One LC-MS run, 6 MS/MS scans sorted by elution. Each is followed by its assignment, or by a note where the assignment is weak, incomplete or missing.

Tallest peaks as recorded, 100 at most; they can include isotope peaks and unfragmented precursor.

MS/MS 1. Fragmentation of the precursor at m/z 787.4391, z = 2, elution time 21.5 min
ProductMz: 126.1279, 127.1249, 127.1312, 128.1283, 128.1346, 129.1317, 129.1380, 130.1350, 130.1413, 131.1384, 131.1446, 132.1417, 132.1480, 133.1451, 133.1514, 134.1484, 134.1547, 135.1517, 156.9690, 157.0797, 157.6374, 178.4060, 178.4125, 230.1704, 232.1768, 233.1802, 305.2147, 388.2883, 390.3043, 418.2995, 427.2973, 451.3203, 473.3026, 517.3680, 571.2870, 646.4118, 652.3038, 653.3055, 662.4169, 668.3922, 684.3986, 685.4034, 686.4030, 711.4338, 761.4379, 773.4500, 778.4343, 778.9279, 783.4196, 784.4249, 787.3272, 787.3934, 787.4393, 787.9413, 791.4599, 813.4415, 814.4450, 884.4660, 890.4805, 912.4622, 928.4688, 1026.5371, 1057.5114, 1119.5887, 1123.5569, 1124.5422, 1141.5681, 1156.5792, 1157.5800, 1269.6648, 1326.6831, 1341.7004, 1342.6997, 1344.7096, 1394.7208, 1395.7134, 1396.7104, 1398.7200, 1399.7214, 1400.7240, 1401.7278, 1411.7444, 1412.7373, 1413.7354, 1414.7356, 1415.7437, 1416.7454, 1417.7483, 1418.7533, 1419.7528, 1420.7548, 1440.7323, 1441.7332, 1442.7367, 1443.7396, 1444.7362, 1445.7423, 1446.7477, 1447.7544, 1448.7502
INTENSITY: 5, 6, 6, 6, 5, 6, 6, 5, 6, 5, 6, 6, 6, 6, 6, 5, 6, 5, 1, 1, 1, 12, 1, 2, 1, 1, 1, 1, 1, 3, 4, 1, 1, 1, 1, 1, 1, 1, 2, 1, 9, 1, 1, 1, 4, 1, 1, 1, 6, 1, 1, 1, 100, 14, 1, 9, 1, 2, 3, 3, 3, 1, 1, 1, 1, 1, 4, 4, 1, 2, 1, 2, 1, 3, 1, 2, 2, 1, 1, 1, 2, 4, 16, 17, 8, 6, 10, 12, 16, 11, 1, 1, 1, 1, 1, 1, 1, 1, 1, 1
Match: (tmtpro)-IVEDEPNK(tmtpro), carrying a sodium ion in place of a proton (+21.982 Da) at an undetermined site
Confidence: 90%
Annotated peaks: 451.3203 y(1), 662.4169 y(3), 813.4415 y(4), 928.4688 y(5), 1057.5114 y(6), 1156.5792 y(7), 418.2995 b(1), 517.3680 b(2), 646.4118 b(3), 761.4379 b(4), 912.4622 b(5), 1123.5569 b(7), 390.3043 a(1), 884.4660 a(5), 778.4343 prec-H2O^2, 778.9279 prec-NH3^2, 787.4393 prec^2, 305.2147 whole tag, 126.1279 reporter, 127.1249 reporter, 127.1312 reporter, 128.1283 reporter, 128.1346 reporter, 129.1317 reporter, 129.1380 reporter, 130.1350 reporter, 130.1413 reporter, 131.1384 reporter, 131.1446 reporter, 132.1417 reporter, 132.1480 reporter, 133.1451 reporter, 133.1514 reporter, 134.1484 reporter, 134.1547 reporter, 135.1517 reporter, 787.9413 prec^2+i, 814.4450 y(4)+i, 1157.5800 y(7)+i

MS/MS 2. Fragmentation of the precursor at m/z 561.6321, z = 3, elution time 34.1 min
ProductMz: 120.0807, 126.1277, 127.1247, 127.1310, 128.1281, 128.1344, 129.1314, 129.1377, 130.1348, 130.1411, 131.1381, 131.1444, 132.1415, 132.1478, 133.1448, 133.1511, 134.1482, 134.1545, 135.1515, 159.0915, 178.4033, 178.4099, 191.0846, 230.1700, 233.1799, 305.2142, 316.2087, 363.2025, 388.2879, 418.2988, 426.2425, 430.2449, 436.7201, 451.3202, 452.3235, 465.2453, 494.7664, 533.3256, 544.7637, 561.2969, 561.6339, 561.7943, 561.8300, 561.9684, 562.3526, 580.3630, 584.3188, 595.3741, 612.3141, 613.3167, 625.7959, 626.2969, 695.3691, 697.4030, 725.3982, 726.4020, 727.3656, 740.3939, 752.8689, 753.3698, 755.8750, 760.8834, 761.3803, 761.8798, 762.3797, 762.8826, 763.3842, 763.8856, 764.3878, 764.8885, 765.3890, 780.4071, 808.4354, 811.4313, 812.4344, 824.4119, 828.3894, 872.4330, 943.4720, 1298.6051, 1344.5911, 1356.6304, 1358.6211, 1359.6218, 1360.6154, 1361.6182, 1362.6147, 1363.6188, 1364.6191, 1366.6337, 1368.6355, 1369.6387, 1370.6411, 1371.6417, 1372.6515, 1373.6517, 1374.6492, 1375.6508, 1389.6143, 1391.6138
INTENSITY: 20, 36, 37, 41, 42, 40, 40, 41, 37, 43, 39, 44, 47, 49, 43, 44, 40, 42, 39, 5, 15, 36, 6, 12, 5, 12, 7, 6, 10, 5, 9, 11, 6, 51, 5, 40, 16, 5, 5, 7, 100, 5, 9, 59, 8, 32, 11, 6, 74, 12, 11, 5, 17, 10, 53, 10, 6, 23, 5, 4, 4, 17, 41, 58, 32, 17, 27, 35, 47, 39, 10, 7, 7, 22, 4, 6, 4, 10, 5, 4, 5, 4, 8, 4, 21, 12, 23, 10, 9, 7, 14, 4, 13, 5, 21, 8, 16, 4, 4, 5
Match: (tmtpro)-FQDELESGK(tmtpro) and a sodium ion in place of a proton (+21.982 Da), position not fixed by the fragments
Confidence: 30%
Alternatives: another sequence or form, probability 70%
Annotated peaks: 451.3202 y(1), 595.3741 y(3), 430.2449 y(5)^2, 494.7664 y(6)^2, 695.3691 b(3), 824.4119 b(4), 561.6339 prec^3, 120.0807 imm(F), 305.2142 whole tag, 126.1277 reporter, 127.1247 reporter, 127.1310 reporter, 128.1281 reporter, 128.1344 reporter, 129.1314 reporter, 129.1377 reporter, 130.1348 reporter, 130.1411 reporter, 131.1381 reporter, 131.1444 reporter, 132.1415 reporter, 132.1478 reporter, 133.1448 reporter, 133.1511 reporter, 134.1482 reporter, 134.1545 reporter, 135.1515 reporter, 452.3235 y(1)+i, 561.9684 prec^3+i

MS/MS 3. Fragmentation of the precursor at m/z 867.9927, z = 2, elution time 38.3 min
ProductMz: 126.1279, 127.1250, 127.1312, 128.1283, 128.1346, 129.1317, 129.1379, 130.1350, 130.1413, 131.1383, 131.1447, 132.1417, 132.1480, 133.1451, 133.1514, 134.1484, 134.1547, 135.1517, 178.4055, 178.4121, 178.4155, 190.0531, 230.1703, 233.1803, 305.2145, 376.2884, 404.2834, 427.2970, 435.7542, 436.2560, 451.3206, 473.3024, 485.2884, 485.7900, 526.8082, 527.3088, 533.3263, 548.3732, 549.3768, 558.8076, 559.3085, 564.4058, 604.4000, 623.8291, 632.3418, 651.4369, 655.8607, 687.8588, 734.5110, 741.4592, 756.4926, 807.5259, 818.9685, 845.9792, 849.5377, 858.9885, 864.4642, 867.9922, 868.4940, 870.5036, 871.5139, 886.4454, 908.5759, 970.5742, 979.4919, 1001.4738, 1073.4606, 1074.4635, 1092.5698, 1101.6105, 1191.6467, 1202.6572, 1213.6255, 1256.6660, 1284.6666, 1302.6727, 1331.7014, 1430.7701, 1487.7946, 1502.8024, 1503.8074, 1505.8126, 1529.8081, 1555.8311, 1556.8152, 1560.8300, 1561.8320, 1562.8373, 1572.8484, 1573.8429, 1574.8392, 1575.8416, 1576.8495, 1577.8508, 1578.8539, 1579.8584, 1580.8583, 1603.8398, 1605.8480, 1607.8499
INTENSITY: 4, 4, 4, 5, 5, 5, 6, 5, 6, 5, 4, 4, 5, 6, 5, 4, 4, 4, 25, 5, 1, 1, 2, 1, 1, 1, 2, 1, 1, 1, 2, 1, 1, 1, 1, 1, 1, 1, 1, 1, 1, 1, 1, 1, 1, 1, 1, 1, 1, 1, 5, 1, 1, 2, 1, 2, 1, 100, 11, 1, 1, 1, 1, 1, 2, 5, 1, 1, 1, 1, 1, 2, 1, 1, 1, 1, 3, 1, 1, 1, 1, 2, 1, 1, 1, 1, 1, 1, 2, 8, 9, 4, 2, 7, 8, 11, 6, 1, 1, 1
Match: (tmtpro)-VETTEDLVAK(tmtpro) with a sodium ion in place of a proton (+21.982 Da); the site is not settled
Confidence: 90%
Annotated peaks: 451.3206 y(1), 734.5110 y(4), 871.5139 y(5), 1101.6105 y(7), 1202.6572 y(8), 1331.7014 y(9), 404.2834 b(1), 533.3263 b(2), 864.4642 b(5), 1001.4738 b(6), 1213.6255 b(8), 1284.6666 b(9), 604.4000 y(3)-NH3, 376.2884 a(1), 1256.6660 a(9), 858.9885 prec-H2O^2, 867.9922 prec^2, 305.2145 whole tag, 126.1279 reporter, 127.1250 reporter, 127.1312 reporter, 128.1283 reporter, 128.1346 reporter, 129.1317 reporter, 129.1379 reporter, 130.1350 reporter, 130.1413 reporter, 131.1383 reporter, 131.1447 reporter, 132.1417 reporter, 132.1480 reporter, 133.1451 reporter, 133.1514 reporter, 134.1484 reporter, 134.1547 reporter, 135.1517 reporter, 868.4940 prec^2+i

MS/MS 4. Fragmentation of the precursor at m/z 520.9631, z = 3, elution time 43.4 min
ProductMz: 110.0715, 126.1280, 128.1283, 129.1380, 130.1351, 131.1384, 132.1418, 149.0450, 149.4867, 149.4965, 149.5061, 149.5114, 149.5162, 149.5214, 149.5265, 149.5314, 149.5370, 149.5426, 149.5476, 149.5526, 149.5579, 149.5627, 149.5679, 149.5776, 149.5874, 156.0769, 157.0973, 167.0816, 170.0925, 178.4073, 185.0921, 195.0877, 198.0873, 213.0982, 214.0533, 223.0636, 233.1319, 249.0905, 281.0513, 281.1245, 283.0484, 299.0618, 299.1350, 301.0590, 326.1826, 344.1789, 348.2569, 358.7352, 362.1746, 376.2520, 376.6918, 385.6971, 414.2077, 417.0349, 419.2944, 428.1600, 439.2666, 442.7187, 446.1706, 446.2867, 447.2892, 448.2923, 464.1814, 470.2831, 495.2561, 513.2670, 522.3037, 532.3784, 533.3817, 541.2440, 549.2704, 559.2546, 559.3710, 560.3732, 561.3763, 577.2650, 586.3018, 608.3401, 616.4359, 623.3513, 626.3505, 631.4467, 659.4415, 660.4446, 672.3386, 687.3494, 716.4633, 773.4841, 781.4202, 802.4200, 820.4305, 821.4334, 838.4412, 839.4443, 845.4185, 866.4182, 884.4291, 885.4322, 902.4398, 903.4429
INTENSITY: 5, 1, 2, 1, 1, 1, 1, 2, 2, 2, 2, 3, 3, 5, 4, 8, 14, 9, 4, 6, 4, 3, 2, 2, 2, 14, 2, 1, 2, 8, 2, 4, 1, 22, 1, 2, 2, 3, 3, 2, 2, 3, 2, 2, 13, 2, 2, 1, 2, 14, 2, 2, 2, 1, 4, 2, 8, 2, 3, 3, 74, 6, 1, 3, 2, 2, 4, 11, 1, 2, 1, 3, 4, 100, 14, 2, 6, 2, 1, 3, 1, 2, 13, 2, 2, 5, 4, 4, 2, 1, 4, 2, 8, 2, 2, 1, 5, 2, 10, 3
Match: (tmtpro)-AALVGGTTM(ox)IIGH
Confidence: 99%
Annotated peaks: 156.0769 y(1), 213.0982 y(2), 326.1826 y(3), 439.2666 y(4), 586.3018 y(5), 687.3494 y(6), 344.1789 y(6)^2, 845.4185 y(8), 902.4398 y(9), 376.2520 b(1), 447.2892 b(2), 560.3732 b(3), 659.4415 b(4), 716.4633 b(5), 773.4841 b(6), 195.0877 y(2)-H2O, 522.3037 y(5)-CH4SO, 623.3513 y(6)-CH4SO, 385.6971 y(7)-H2O^2, 781.4202 y(8)-CH4SO, 414.2077 y(8)-H2O^2, 838.4412 y(9)-CH4SO, 884.4291 y(9)-H2O, 442.7187 y(9)-H2O^2, 348.2569 a(1), 419.2944 a(2), 532.3784 a(3), 631.4467 a(4), 157.0973 internal VG, 249.0905 internal TM(ox), 362.1746 internal TM(ox)I, 110.0715 imm(H), 126.1280 reporter, 128.1283 reporter, 129.1380 reporter, 130.1351 reporter, 131.1384 reporter, 132.1418 reporter, 448.2923 b(2)+i, 533.3817 a(3)+i, 561.3763 b(3)+i, 660.4446 b(4)+i, 839.4443 y(9)-CH4SO+i, 885.4322 y(9)-H2O+i, 903.4429 y(9)+i

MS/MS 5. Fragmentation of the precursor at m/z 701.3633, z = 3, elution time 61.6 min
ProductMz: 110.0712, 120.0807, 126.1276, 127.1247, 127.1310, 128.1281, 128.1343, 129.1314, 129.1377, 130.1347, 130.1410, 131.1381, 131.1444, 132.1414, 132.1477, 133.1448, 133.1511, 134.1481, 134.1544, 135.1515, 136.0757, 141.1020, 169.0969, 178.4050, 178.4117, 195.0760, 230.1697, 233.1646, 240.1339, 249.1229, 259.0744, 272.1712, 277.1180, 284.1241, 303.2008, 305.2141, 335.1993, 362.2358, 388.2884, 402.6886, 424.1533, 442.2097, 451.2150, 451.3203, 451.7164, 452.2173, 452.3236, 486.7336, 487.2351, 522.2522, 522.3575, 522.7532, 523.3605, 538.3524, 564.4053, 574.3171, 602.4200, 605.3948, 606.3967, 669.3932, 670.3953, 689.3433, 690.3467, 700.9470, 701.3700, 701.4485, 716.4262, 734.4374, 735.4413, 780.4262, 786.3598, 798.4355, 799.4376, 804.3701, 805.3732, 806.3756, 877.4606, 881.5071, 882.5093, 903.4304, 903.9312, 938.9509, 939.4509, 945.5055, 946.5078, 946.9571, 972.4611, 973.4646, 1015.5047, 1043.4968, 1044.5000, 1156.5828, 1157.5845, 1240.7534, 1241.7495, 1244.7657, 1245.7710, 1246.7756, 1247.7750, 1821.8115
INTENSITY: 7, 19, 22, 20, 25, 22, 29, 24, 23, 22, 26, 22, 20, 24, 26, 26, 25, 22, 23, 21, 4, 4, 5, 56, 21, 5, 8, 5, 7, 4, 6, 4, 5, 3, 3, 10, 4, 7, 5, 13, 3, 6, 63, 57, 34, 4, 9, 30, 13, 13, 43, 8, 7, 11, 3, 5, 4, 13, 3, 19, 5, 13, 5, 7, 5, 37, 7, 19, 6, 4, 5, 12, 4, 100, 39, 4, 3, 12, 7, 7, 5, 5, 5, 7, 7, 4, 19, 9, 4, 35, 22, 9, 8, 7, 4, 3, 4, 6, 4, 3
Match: (tmtpro)-GPDDDPAALFEM(ox)AK(tmtpro) as its M+1 isotope
Confidence: 99%
Annotated peaks: 451.3203 y(1), 522.3575 y(2), 669.3932 y(3), 335.1993 y(3)^2, 798.4355 y(4), 945.5055 y(5), 362.2358 b(1), 574.3171 b(3), 689.3433 b(4), 804.3701 b(5), 972.4611 b(7), 1043.4968 b(8), 1156.5828 b(9), 605.3948 y(3)-CH4SO, 303.2008 y(3)-CH4SO^2, 734.4374 y(4)-CH4SO, 780.4262 y(4)-H2O, 881.5071 y(5)-CH4SO, 786.3598 b(5)-H2O, 1015.5047 a(8), 141.1020 internal PA-CO, 169.0969 internal PA, 240.1339 internal PAA, 249.1229 internal FE-CO, 277.1180 internal FE, 284.1241 internal DPA, 424.1533 internal FEM(ox), 120.0807 imm(F), 305.2141 whole tag, 126.1276 reporter, 127.1247 reporter, 127.1310 reporter, 128.1281 reporter, 128.1343 reporter, 129.1314 reporter, 129.1377 reporter, 130.1347 reporter, 130.1410 reporter, 131.1381 reporter, 131.1444 reporter, 132.1414 reporter, 132.1477 reporter, 133.1448 reporter, 133.1511 reporter, 134.1481 reporter, 134.1544 reporter, 135.1515 reporter, 452.3236 y(1)+i, 523.3605 y(2)+i, 606.3967 y(3)-CH4SO+i, 670.3953 y(3)+i, 690.3467 b(4)+i, 735.4413 y(4)-CH4SO+i, 799.4376 y(4)+i, 805.3732 b(5)+i, 806.3756 b(5)+2i, 882.5093 y(5)-CH4SO+i, 946.5078 y(5)+i, 973.4646 b(7)+i, 1044.5000 b(8)+i, 1157.5845 b(9)+i

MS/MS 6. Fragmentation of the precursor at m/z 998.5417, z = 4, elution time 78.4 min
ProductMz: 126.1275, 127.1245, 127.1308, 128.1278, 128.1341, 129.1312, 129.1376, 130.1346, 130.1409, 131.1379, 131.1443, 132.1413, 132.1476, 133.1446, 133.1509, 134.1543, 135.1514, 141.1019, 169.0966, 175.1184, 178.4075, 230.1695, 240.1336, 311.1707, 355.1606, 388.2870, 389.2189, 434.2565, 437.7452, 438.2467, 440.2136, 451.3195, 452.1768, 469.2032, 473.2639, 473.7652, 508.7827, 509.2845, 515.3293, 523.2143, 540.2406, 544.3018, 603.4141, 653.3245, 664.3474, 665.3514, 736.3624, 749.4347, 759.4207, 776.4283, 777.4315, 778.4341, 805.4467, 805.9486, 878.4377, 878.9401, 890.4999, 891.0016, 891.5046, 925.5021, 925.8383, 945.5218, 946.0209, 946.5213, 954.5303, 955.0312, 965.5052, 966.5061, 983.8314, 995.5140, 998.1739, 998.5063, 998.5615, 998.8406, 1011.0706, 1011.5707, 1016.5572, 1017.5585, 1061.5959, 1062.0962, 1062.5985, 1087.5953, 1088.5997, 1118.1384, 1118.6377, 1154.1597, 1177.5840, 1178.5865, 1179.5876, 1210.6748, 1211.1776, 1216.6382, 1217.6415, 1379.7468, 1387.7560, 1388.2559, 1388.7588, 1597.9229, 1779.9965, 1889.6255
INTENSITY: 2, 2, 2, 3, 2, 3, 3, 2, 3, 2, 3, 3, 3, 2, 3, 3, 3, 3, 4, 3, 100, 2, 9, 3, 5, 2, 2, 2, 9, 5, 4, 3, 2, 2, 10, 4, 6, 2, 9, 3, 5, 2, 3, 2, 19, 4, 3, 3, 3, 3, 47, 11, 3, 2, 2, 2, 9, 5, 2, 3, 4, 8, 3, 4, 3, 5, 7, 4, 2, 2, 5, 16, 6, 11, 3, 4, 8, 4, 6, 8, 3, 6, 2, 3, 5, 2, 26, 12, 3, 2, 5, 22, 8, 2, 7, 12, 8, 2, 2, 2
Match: (tmtpro)-ETELPAAAEPGAENALTLQGLK(tmtpro)PDTAYDLQVR as its M+1 isotope
Confidence: 99%
Annotated peaks: 175.1184 y(1), 515.3293 y(4), 965.5052 y(8), 1177.5840 y(10), 805.4467 y(11)^2, 1779.9965 y(13), 890.4999 y(13)^2, 954.5303 y(14)^2, 1011.0706 y(15)^2, 1061.5959 y(16)^2, 1118.1384 y(17)^2, 1210.6748 y(19)^2, 1387.7560 y(23)^2, 925.5021 y(23)^3, 434.2565 b(1), 664.3474 b(3), 777.4315 b(4), 945.5218 b(6), 1016.5572 b(7), 1087.5953 b(8), 1216.6382 b(9), 759.4207 b(4)-H2O, 749.4347 a(4), 141.1019 internal PA-CO, 169.0966 internal PA, 240.1336 internal PAA, 311.1707 internal PAAA, 355.1606 internal AEPG, 440.2136 internal PAAAE, 469.2032 internal PGAEN, 540.2406 internal PGAENA, 603.4141 internal GLK(tmtpro), 126.1275 reporter, 127.1245 reporter, 127.1308 reporter, 128.1278 reporter, 128.1341 reporter, 129.1312 reporter, 129.1376 reporter, 130.1346 reporter, 130.1409 reporter, 131.1379 reporter, 131.1443 reporter, 132.1413 reporter, 132.1476 reporter, 133.1446 reporter, 133.1509 reporter, 134.1543 reporter, 135.1514 reporter, 665.3514 b(3)+i, 778.4341 b(4)+i, 805.9486 y(11)^2+i, 891.0016 y(13)^2+i, 891.5046 y(13)^2+2i, 925.8383 y(23)^3+i, 946.5213 b(6)+i, 955.0312 y(14)^2+i, 966.5061 y(8)+i, 1011.5707 y(15)^2+i, 1017.5585 b(7)+i, 1062.0962 y(16)^2+i, 1062.5985 y(16)^2+2i, 1088.5997 b(8)+i, 1118.6377 y(17)^2+i, 1178.5865 y(10)+i, 1179.5876 y(10)+2i, 1211.1776 y(19)^2+i, 1217.6415 b(9)+i, 1388.2559 y(23)^2+i, 1388.7588 y(23)^2+2i

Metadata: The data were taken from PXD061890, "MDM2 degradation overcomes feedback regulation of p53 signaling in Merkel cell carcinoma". Origin (species): Homo sapiens. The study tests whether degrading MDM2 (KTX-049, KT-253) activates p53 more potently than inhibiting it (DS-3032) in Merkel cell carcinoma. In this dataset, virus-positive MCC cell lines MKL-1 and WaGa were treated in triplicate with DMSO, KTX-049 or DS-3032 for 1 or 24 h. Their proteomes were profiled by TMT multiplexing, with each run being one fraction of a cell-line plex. Cleavage enzyme: trypsin. Instrument and fragmentation method: Orbitrap Fusion Lumos, HCD.